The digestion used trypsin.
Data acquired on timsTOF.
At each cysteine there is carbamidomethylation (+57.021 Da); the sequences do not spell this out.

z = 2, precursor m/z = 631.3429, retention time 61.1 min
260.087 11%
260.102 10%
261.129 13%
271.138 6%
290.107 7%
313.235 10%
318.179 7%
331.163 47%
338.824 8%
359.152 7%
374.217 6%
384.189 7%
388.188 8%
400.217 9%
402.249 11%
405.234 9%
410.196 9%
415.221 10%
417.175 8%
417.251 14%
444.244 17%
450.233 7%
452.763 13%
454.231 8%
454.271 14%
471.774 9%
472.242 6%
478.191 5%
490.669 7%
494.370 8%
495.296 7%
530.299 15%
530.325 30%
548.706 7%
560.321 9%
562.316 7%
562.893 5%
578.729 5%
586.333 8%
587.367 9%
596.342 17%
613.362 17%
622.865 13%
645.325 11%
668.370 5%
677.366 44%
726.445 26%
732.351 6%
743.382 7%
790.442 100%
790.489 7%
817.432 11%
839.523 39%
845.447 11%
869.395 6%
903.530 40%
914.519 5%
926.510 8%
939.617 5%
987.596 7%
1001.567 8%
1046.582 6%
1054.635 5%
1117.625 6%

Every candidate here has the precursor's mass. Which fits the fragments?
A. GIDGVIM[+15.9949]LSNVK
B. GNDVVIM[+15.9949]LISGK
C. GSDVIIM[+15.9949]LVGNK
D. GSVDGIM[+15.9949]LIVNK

Choose C, GSDVIIM[+15.9949]LVGNK. Looking at matched b and y ions, we get 0 for A, 0 for B, 12 for C and 3 for D.

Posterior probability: 99%
Peak annotations: 318.179 (y3); 417.251 (y4); 530.325 (y5); 677.366 (y6); 790.442 (y7); 903.530 (y8); 1117.625 (y10); 260.087 (b3); 359.152 (b4); 472.242 (b5); 732.351 (b7); 845.447 (b8); 400.217 (y4-NH3); 613.362 (y6-CH4SO); 726.445 (y7-CH4SO); 454.231 (b5-H2O); 926.510 (b9-H2O); 331.163 (a4); 444.244 (a5); 271.138 (internal-VGN)